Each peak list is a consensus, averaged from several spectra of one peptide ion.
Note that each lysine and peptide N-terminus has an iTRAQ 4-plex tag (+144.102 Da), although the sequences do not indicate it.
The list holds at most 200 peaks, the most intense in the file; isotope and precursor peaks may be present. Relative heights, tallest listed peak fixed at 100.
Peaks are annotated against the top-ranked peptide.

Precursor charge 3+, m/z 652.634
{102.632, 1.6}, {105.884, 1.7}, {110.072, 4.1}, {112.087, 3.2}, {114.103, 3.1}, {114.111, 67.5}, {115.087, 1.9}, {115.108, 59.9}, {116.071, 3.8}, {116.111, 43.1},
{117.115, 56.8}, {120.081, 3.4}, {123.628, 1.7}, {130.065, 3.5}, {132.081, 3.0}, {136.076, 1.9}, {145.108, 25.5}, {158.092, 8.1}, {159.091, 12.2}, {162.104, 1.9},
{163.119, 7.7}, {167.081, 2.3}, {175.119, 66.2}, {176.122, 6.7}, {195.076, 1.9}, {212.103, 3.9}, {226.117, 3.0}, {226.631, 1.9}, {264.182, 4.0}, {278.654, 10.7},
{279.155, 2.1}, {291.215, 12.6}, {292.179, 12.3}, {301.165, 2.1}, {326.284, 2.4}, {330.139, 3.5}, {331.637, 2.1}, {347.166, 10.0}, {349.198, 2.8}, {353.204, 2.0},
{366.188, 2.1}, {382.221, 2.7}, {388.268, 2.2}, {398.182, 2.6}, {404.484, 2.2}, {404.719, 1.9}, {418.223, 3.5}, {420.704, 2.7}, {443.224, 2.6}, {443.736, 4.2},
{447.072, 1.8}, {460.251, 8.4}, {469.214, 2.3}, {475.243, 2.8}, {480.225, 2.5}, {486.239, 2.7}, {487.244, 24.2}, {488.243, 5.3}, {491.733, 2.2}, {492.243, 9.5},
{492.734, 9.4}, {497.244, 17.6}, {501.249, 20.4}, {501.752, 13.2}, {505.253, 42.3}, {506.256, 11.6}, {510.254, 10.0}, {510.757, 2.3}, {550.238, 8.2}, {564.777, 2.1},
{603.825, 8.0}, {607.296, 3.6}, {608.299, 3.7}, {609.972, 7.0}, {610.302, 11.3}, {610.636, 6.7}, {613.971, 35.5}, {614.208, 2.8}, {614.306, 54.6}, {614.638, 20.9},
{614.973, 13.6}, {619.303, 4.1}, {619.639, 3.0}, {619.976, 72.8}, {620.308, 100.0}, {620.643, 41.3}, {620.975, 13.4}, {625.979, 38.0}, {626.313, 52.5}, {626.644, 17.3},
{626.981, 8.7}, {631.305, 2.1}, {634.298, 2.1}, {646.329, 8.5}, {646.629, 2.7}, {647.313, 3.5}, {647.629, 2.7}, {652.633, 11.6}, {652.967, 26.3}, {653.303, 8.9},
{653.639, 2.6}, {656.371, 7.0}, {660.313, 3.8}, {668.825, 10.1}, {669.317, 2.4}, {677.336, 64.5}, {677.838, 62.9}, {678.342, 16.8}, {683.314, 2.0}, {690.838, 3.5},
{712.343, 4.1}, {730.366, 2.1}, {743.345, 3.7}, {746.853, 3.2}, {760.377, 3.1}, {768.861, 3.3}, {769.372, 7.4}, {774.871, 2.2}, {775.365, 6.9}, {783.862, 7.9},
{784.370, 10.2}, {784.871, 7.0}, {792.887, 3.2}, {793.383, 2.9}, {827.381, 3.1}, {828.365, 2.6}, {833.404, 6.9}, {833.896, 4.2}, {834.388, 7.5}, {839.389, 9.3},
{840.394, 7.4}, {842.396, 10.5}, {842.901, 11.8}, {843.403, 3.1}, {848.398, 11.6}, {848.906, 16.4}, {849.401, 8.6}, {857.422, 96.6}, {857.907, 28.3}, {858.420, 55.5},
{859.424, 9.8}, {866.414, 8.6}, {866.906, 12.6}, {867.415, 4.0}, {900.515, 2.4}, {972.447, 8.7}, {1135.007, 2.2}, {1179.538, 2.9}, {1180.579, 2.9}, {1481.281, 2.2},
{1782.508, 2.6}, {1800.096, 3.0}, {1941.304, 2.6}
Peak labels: 112.087 immonium R-NH3; 114.103 reporter; 114.111 reporter; 115.108 reporter; 116.111 reporter; 117.115 reporter; 120.081 immonium F; 145.108 whole tag; 158.092 y(1)-NH3; 159.091 immonium W; 175.119 y(1); 176.122 y(1) isotope; 212.103 internal PN; 226.117 internal PQ; 264.182 a(1); 292.179 b(1); 330.139 y(3)-NH3; 347.166 y(3); 349.198 b(2); 382.221 internal PQR; 398.182 internal PNW; 418.223 b(3)-H2O; 420.704 y(7)-NH3^2; 443.224 y(4)-NH3; 443.736 b(7)-H3PO4^2; 460.251 y(4); 492.734 b(7)^2; 497.244 internal PQRD; 501.249 b(8)-H3PO4^2; 501.752 b(8)-H3PO4^2 isotope; 505.253 b(4)-H3PO4; 506.256 b(4)-H3PO4 isotope; 550.238 b(8)^2; 564.777 y(9)^2; 619.976 p-H3PO4^3; 620.308 y(10)-NH3^2; 646.329 y(5); 646.629 p-H2O^3; 652.633 p^3; 652.967 p^3 isotope; 653.303 p^3 2nd isotope; 653.639 p^3 3rd isotope; 668.825 y(11)-NH3^2; 669.317 y(11)-NH3^2 isotope; 677.336 y(11)^2; 677.838 y(11)^2 isotope; 678.342 y(11)^2 2nd isotope; 683.314 internal PNWIGD; 730.366 b(6)-H3PO4; 743.345 y(6)-NH3; 760.377 y(6); 783.862 y(14)-H3PO4^2; 784.370 y(14)-H3PO4^2 isotope; 784.871 y(14)-H3PO4^2 2nd isotope; 842.396 b(14)-H3PO4^2; 842.901 b(14)-H3PO4^2 isotope; 843.403 b(14)-H3PO4^2 2nd isotope; 857.422 y(7); 858.420 y(7) isotope; 859.424 y(7) 2nd isotope; 972.447 y(8)
Proposed peptide: FGSS(ph)PQRDPNWIGDR
Posterior probability: 80%
Close rivals: FGS(ph)SPQRDPNWIGDR, 15%

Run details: Organism(s): Mus musculus. Fragmentation = HCD.